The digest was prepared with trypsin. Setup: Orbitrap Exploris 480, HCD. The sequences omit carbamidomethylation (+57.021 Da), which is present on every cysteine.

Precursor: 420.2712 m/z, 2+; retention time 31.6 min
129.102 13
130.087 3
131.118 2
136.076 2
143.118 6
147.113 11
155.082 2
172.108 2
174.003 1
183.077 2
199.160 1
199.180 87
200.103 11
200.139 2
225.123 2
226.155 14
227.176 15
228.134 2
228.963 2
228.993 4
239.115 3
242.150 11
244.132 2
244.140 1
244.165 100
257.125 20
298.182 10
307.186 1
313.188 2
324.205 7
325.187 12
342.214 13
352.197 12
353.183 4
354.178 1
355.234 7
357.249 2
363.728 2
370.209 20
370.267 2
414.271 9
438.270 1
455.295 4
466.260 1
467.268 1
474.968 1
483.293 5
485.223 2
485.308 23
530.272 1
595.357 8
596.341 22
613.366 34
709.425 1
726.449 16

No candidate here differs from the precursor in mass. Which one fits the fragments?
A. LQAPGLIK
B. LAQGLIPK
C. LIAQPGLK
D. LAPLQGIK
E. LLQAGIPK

Result: E, LLQAGIPK. Matched b and y fragment ions: 6 for A, 8 for B, 7 for C, 3 for D and 12 for E.

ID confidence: firm
Assignments:
147.113	y1
244.165	y2
357.249	y3
414.271	y4
485.308	y5
613.366	y6
307.186	y6++
726.449	y7
363.728	y7++
227.176	b2
355.234	b3
483.293	b5
129.102	y1-H2O
130.087	y1-NH3
226.155	y2-H2O
596.341	y6-NH3
709.425	y7-NH3
199.180	a2
455.295	a5
172.108	internal-QA-CO
200.103	internal-QA
242.150	internal-LQ
257.125	internal-QAG
313.188	internal-LQA
370.209	internal-LQAG